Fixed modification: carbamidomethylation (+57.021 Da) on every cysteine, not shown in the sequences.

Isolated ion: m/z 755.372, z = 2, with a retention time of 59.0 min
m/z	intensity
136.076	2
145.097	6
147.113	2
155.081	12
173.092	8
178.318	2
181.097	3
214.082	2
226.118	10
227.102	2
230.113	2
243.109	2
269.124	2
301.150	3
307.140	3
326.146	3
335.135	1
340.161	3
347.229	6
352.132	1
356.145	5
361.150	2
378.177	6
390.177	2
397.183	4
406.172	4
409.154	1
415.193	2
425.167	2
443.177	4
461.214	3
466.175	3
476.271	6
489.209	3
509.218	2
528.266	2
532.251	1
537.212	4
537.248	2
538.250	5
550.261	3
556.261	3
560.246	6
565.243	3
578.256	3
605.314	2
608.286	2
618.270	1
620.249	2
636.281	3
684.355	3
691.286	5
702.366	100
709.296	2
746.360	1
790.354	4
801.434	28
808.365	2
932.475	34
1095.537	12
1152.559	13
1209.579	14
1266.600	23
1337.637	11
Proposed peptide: ATAGGGYMVPEESIK
Assignment confidence: 0.90
Mods: none; Monoisotopic mass: 1508.7181 Da; Share of listed intensity explained: 84%; Cleavages seen: 12 of 14; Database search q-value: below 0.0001; Observed mass: 1508.729 Da
Fragment assignments:
147.113 y1 +K
347.229 y3 +SI
476.271 y4 +E
605.314 y5 +E
702.366 y6 +P
801.434 y7 +V
932.475 y8 +M
1095.537 y9 +Y
1152.559 y10 +G
1209.579 y11 +G
1266.600 y12 +G
1337.637 y13 +A
173.092 b2 +AT
301.150 b4 +AG
415.193 b6 +GG
578.256 b7 +Y
709.296 b8 +M
808.365 b9 +V
684.355 y6-H2O
155.081 b2-H2O
226.118 b3-H2O
340.161 b5-H2O
397.183 b6-H2O
560.246 b7-H2O
691.286 b8-H2O
790.354 b9-H2O
145.097 a2
550.261 a7
746.360 precursor-H2O^2
227.102 internal PE
230.113 internal TAG
243.109 internal AGGG
335.135 internal GGGY
352.132 internal GYM
356.145 internal PEE
409.154 internal GGYM
443.177 internal PEES
556.261 internal PEESI
136.076 imm(Y)

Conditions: Conditions of this sample: organism: Homo sapiens; method: Orbitrap Fusion Lumos, trypsin digest, EThcD. The digesting enzyme was trypsin. Fragmentation technique: HCD.